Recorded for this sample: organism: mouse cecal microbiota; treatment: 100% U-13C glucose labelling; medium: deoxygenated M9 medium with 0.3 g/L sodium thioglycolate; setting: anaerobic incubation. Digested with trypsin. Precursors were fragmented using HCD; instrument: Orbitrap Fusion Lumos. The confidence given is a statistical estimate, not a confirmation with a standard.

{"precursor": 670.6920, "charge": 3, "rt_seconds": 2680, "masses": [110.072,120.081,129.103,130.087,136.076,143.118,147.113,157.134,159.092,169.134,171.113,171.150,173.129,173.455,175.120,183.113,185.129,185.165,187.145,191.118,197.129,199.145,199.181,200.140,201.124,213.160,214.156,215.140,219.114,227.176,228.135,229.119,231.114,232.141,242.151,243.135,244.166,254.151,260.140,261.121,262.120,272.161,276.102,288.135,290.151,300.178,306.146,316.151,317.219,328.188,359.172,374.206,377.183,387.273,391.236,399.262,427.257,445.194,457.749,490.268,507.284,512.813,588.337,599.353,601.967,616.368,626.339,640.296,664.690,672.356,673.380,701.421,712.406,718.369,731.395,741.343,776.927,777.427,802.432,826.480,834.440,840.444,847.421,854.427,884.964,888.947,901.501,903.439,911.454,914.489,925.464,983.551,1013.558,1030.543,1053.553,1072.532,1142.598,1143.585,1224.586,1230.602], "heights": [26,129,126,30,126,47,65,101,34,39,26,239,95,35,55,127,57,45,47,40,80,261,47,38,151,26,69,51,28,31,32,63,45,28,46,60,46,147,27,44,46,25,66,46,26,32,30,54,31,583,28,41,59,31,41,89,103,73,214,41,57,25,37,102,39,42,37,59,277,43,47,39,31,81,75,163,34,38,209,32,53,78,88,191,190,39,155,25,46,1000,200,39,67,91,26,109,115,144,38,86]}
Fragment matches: 175.120 (y1) | 387.273 (y3) | 599.353 (y5) | 300.178 (y5++) | 826.480 (y8) | 712.406 (y13++) | 776.927 (y14++) | 834.440 (y15++) | 884.964 (y16++) | 242.151 (b2) | 1224.586 (b11-NH3) | 214.156 (a2) | 664.690 (prec-H2O+++) | 777.427 (y14++ isotope)
Peptide: QLTDEQLREAGVAPDLVR
Reliability: 90%
Modified residues: none; Precursor mass error: +0.0 ppm; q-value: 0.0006